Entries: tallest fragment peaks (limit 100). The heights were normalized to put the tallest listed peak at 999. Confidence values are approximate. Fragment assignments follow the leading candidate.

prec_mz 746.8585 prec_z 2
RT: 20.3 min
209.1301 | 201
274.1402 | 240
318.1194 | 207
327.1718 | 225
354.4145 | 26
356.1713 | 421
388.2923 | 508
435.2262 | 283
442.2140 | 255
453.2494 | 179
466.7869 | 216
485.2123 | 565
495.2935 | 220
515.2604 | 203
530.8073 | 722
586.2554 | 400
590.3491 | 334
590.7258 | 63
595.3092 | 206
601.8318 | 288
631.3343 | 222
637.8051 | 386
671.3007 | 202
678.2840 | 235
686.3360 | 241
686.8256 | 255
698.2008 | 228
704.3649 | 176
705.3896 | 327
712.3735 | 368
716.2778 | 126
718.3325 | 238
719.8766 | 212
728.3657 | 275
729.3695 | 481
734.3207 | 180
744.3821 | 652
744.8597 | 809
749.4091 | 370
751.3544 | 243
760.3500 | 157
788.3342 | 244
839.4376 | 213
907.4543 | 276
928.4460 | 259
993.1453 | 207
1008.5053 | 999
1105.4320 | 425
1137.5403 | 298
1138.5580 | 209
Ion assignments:
388.29 → y3 +LKK
590.35 → y5 +SD
705.39 → y6 +D
907.45 → y8 +MA
1008.51 → y9 +T
1137.54 → y10 +E
637.81 → y11^2+ +H
356.17 → b3 +AFH
485.21 → b4 +E
586.26 → b5 +T
788.33 → b7 +MA
1105.43 → b10 +DSD
Proposed peptide: AFHETMADSDLKK (confidence 0.99)
PTMs: none
Theoretical neutral mass: 1491.7028 Da
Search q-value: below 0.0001
Protein: 26S proteasome non-ATPase regulatory subunit 2 homolog A (RPN1A, Q9SIV2)
Protein positions: 102-114
Order not shown by the fragments: A1-F2, M6-A7, S9-D10, L11-K13

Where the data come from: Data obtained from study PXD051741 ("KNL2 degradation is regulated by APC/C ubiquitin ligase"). Sampled organism(s): Arabidopsis thaliana. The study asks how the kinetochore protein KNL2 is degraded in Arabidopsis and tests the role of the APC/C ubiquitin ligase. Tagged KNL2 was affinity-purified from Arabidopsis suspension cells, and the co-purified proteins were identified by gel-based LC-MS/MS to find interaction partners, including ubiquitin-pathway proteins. Digestion enzyme: trypsin. MS instrument: maXis.